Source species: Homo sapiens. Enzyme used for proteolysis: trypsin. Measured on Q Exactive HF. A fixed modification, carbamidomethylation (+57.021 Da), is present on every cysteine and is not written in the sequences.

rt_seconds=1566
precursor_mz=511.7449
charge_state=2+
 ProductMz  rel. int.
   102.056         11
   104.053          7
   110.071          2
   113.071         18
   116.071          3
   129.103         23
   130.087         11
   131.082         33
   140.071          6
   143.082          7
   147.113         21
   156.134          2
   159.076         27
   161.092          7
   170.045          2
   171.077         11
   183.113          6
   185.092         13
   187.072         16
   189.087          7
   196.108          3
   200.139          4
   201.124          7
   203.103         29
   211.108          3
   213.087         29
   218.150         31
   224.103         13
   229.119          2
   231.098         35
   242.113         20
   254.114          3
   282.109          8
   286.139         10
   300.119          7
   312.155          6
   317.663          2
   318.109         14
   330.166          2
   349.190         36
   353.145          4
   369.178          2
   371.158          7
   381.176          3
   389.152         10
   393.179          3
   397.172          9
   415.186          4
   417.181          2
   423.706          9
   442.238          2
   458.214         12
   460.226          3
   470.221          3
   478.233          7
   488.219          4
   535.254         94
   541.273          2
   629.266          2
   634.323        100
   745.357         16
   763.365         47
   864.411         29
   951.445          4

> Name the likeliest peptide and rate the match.
ASTEVGEMAK
Posterior probability: 0.99
Could also be: none close

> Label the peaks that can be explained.
147.113 = y1, 218.150 = y2, 349.190 = y3, 478.233 = y4, 535.254 = y5, 634.323 = y6, 317.663 = y6(2+), 763.365 = y7, 864.411 = y8, 951.445 = y9, 159.076 = b2, 129.103 = y1-H2O, 130.087 = y1-NH3, 200.139 = y2-H2O, 201.124 = y2-NH3, 460.226 = y4-H2O, 745.357 = y7-H2O, 423.706 = y8-H2O(2+), 242.113 = b3-H2O, 371.158 = b4-H2O, 470.221 = b5-H2O, 131.082 = a2, 161.092 = internal-ST-CO, 171.077 = internal-ST-H2O, 187.072 = internal-GE, 189.087 = internal-ST, 203.103 = internal-TE-CO, 211.108 = internal-EV-H2O, 213.087 = internal-TE-H2O, 229.119 = internal-EV, 231.098 = internal-TE, 286.139 = internal-EVG, 312.155 = internal-TEV-H2O, 330.166 = internal-TEV, 389.152 = internal-GEMA, 417.181 = internal-VGEM, 102.056 = immonium E, 104.053 = immonium M

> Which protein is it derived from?
Adenylate kinase 4, mitochondrial (AK4, P27144), residues 46 to 55.

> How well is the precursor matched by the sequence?
Calculated m/z 511.7448 implies an error of +0.2 ppm.